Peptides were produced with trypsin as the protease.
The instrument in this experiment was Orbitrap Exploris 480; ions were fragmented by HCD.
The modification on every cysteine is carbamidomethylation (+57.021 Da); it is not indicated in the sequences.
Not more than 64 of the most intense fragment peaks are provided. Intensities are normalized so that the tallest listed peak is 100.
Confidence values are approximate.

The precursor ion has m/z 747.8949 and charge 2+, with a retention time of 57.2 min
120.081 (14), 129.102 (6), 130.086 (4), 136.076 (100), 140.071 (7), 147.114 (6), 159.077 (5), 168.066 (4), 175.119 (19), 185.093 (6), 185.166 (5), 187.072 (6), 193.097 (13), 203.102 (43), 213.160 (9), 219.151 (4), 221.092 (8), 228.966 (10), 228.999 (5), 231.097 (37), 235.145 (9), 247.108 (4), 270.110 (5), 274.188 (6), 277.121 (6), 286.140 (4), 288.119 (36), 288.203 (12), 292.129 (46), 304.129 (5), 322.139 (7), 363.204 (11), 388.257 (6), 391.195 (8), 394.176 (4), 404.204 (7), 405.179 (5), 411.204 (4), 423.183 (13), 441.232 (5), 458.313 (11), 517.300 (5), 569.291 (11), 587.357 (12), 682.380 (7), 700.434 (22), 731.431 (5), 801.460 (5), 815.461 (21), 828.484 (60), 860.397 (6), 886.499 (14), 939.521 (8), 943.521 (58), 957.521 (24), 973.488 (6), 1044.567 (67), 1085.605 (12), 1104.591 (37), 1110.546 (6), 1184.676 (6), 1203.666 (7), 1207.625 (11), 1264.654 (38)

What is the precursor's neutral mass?
Subtract 1.00728 from the m/z and multiply the result by 2: 1493.775 Da.

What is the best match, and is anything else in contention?
AGYVFEPTLEQIK (near certain)

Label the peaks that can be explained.
147.11 [y1], 388.26 [y3], 517.30 [y4], 731.43 [y6], 828.48 [y7], 957.52 [y8], 1104.59 [y9], 1203.67 [y10], 292.13 [b3], 391.20 [b4], 129.10 [y1-H2O], 130.09 [y1-NH3], 939.52 [y8-H2O], 363.20 [a4], 441.23 [EPTL internal], 569.29 [PTLEQ internal], 682.38 [PTLEQI internal], 120.08 [immonium F], 136.08 [immonium Y]
Another precursor seems to contribute: TEGYTGADLEALVR (2+, m/z 747.87): 175.12 [y1], 231.10 [b2], 274.19 [y2], 288.12 [b3], 458.31 [y4], 700.43 [y6], 815.46 [y7], 886.50 [y8], 943.52 [y9], 1044.57 [y10], 1264.65 [y12]